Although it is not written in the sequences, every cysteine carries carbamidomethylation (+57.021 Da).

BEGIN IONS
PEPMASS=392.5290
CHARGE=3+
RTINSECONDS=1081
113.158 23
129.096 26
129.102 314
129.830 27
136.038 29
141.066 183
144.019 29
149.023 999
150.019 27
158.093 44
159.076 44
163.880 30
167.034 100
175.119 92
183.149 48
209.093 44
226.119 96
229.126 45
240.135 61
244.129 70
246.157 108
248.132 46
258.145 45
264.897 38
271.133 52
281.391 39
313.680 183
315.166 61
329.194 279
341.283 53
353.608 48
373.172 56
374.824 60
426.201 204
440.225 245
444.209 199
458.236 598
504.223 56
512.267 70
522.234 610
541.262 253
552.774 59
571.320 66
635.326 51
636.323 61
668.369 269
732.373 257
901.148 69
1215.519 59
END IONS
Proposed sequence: ADKEPLEM(ox)AR
ID confidence: high, 99%
Competing matches: -
Modified residues: oxidation on M8 | Elemental formula: C48H82N14O18S | Matched intensity: 52% | Source protein: Transcription factor Gibbin (AHDC1, Q5TGY3) | Position in protein: 1514-1523
Fragment ions:
m/z 158.093: y1-NH3
m/z 159.076: a2
m/z 175.119: y1
m/z 229.126: y2-NH3
m/z 246.157: y2
m/z 271.133: b5++
m/z 315.166: b3
m/z 329.194: y3-CH4SO
m/z 373.172: DKE internal
m/z 426.201: b4-H2O
m/z 444.209: b4
m/z 458.236: y4-CH4SO
m/z 504.223: y4-H2O
m/z 522.234: y4
m/z 541.262: b5
m/z 552.774: y9++
m/z 571.320: y5-CH4SO
m/z 635.326: y5
m/z 668.369: y6-CH4SO
m/z 732.373: y6

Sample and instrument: The sample is from Homo sapiens. The digest was prepared with trypsin. How were the ions fragmented? By HCD.